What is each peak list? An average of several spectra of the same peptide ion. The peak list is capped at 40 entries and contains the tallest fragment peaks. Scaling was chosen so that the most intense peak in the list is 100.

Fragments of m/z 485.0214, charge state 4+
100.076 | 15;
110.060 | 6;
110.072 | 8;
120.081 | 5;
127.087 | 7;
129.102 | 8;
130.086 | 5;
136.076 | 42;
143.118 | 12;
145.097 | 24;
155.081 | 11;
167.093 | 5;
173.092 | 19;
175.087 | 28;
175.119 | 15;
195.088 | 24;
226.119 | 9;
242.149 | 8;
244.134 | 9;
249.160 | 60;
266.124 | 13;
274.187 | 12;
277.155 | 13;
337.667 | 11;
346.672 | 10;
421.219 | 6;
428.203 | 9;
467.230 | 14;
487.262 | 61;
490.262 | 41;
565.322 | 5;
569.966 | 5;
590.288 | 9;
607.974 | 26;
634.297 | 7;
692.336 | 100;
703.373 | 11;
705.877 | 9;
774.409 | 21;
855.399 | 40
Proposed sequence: ATAVAIHGKLVELM(+15.99)PQSR
P(correct): 0.90
Molecular formula: C84H145N25O25S
Share of listed intensity explained: 25%
Bond coverage: 6 of 17
From protein: High-affinity zinc uptake system protein ZnuA (znuA, P39172)
Protein positions: 153-170
Taxon: Escherichia coli
Order not fixed by the main ion series: A1-T2, V4-I6, H7-L13, P15-S17
Identified fragments:
100.076 | 15 <unknown>;
110.060 | 6 <unknown>;
110.072 | 8 <imm(H)>;
120.081 | 5 <unknown>;
127.087 | 7 <unknown>;
129.102 | 8 <unknown>;
130.086 | 5 <unknown>;
136.076 | 42 <unknown>;
143.118 | 12 <unknown>;
145.097 | 24 <a2>;
155.081 | 11 <b2-H2O>;
167.093 | 5 <unknown>;
173.092 | 19 <b2>;
175.087 | 28 <unknown>;
175.119 | 15 <y1>;
195.088 | 24 <unknown>;
226.119 | 9 <b3-H2O>;
242.149 | 8 <AVA internal>;
244.134 | 9 <b3>;
249.160 | 60 <unknown>;
266.124 | 13 <unknown>;
274.187 | 12 <unknown>;
277.155 | 13 <unknown>;
337.667 | 11 <unknown>;
346.672 | 10 <unknown>;
421.219 | 6 <unknown>;
428.203 | 9 <unknown>;
467.230 | 14 <unknown>;
487.262 | 61 <y4>;
490.262 | 41 <unknown>;
565.322 | 5 <y15 3+>;
569.966 | 5 <unknown>;
590.288 | 9 <unknown>;
607.974 | 26 <unknown>;
634.297 | 7 <y5>;
692.336 | 100 <unknown>;
703.373 | 11 <unknown>;
705.877 | 9 <y12 2+>;
774.409 | 21 <unknown>;
855.399 | 40 <unknown>

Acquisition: Origin (species): Escherichia coli. Fragmentation was done with HCD.